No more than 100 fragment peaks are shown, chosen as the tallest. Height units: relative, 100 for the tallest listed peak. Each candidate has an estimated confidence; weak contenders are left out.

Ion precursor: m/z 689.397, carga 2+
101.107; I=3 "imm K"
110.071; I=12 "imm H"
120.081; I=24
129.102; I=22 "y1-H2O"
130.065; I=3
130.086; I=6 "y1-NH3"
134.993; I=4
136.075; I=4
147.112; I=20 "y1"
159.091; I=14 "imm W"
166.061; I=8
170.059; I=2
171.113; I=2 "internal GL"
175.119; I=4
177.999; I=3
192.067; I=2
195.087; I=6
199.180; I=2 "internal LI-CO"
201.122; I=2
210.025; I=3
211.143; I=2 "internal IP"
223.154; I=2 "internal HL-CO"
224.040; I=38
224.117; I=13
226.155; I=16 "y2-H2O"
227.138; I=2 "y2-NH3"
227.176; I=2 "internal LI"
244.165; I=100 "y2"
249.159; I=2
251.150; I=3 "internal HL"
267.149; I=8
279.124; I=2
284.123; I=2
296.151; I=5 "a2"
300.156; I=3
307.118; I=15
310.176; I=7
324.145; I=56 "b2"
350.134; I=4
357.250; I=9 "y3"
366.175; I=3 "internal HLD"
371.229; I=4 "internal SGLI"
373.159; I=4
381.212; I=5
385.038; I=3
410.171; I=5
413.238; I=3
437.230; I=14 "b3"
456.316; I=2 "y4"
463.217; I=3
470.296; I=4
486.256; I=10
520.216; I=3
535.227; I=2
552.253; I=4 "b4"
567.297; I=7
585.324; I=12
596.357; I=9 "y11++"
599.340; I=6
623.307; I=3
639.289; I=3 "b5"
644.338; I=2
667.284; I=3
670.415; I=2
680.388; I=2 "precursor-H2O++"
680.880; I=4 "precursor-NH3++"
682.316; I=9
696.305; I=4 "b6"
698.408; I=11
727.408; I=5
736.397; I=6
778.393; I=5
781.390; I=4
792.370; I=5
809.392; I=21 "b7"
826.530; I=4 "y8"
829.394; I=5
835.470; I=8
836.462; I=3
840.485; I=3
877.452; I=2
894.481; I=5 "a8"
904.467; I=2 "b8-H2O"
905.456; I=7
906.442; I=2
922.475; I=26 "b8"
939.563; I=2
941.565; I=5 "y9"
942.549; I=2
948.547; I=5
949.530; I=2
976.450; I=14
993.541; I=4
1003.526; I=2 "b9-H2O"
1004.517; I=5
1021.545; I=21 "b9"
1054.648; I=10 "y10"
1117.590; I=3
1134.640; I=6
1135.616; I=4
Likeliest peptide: WHLDSGLIVIPK [secure]
Modified residues: none | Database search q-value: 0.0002 | Observed mass: 1376.779 Da | Order not shown by the fragments: none

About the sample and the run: Digestion protease: trypsin. MS used: Q Exactive HF.